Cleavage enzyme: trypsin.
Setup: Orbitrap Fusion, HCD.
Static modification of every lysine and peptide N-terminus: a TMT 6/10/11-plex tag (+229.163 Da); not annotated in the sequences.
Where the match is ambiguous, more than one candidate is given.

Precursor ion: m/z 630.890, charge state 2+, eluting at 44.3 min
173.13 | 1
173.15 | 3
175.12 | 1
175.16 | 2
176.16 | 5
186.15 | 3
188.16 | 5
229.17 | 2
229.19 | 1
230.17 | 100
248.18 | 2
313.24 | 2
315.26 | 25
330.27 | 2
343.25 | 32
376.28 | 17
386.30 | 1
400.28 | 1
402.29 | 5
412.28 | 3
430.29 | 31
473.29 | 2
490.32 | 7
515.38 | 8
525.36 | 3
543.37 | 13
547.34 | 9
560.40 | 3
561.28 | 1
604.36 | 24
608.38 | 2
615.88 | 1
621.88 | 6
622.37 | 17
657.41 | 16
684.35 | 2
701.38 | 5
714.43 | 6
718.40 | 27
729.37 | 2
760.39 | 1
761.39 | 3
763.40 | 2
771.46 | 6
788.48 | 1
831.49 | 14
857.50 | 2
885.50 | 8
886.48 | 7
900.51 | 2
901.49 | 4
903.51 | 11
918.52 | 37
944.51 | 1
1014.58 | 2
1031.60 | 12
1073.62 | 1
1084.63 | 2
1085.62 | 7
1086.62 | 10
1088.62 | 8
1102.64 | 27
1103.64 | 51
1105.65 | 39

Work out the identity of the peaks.
- 230.17: cleaved tag
- 918.52: y7
- 343.25: b1
- 430.29: b2
- 718.40: y5
- 315.26: a1
- 604.36: y4
- 622.37: p-NH3++
- 376.28: y1
- 657.41: b4
- 831.49: y6
- 543.37: b3
- 547.34: y3
- 515.38: a3
- 885.50: b7
- 490.32: y2
- 621.88: p-H2O++
- 714.43: b5
- 771.46: b6
- 402.29: a2
- 701.38: y5-NH3
- 901.49: y7-NH3
- 412.28: b2-H2O
- 525.36: b3-H2O
- 857.50: a7
- 473.29: y2-NH3
- 900.51: y7-H2O

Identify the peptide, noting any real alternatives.
LSLNGGNK
Reliability: very high
Other contenders: n/a

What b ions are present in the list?
b1, b2, b3, b4, b5, b6 and b7.